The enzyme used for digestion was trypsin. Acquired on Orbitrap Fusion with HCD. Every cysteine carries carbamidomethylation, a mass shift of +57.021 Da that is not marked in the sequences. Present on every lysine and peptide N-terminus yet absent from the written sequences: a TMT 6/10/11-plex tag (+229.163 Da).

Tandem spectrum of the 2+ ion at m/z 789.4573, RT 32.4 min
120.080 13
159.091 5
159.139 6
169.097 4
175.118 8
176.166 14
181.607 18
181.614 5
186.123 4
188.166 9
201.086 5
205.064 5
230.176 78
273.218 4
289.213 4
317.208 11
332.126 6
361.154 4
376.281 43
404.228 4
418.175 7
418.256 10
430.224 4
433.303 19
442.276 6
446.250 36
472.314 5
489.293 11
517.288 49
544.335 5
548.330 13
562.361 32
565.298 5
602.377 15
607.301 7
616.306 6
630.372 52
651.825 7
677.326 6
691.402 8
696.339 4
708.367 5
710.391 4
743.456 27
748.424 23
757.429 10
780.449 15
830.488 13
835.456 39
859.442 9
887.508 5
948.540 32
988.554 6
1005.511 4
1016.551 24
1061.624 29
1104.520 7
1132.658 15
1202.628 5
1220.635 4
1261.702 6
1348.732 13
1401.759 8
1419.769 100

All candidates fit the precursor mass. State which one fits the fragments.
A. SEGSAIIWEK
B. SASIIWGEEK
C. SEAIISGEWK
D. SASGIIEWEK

C.

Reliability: firm, 99%
Annotated peaks: b4 at 630.372; b3 at 517.288; y1 at 376.281; y5 at 835.456; b2 at 446.250; y6 at 948.540; y2 at 562.361; y7 at 1061.624; b5 at 743.456; b8 at 1016.551; y4 at 748.424; a4 at 602.377; y8 at 1132.658; precursor-H2O 2+ at 780.449; b6 at 830.488; b1 at 317.208; a3 at 489.293; a2 at 418.256; y3 at 691.402; a8 at 988.554; y9 at 1261.702; b9 at 1202.628; b7 at 887.508; Imm-W at 159.091; internal EA at 201.086; a1 at 289.213